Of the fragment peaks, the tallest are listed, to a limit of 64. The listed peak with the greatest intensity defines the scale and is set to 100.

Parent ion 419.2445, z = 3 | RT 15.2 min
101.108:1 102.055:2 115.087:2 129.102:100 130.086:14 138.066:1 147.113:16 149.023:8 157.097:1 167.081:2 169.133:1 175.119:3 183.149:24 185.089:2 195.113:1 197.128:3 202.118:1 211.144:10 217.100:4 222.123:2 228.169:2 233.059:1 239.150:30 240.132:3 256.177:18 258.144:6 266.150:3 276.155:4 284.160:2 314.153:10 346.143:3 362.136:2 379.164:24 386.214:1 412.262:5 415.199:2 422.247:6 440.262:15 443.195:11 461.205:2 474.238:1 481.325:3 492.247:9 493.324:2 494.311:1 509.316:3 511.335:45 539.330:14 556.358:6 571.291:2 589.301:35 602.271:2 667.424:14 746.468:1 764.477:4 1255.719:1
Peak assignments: 129.102 -> y1-H2O, 511.335 -> a5, 589.301 -> y5, 239.150 -> b2-NH3, 379.164 -> y3, 183.149 -> int PI-CO, 256.177 -> b2, 147.113 -> y1, 440.262 -> b4, 130.086 -> y1-NH3, 539.330 -> b5, 667.424 -> b6, 443.195 -> int PICE, 211.144 -> int PI, 314.153 -> int PIC, 492.247 -> y4, 258.144 -> y2-H2O, 422.247 -> b4-H2O, 276.155 -> y2, 764.477 -> b7, 217.100 -> int IC, 266.150 -> int PSV-H2O, 346.143 -> int ICE, 228.169 -> int VK, 571.291 -> y5-H2O, 284.160 -> int PSV, 102.055 -> Imm-E, 362.136 -> y3-NH3, 101.108 -> Imm-K, 474.238 -> y4-H2O, 233.059 -> int CE, 746.468 -> b7-H2O, 1255.719 -> prec
Match: VRPSVKPICEK, very strong
PTMs: none; Formula: C55H98N16O15S; Theoretical neutral mass: 1254.7118 Da; Bond coverage: 8 of 10; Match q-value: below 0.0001; Protein: Large ribosomal subunit protein bL36 (rpmJ, A0A6H1NXP7); Position in protein: 3-13

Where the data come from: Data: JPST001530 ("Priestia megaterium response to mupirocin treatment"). The sample material stems from Priestia megaterium NBRC 15308 = ATCC 14581. Experimental condition: strain: NBRC 15308 (ATCC 14581). Proteins were cut into peptides with trypsin. The instrument was Q Exactive.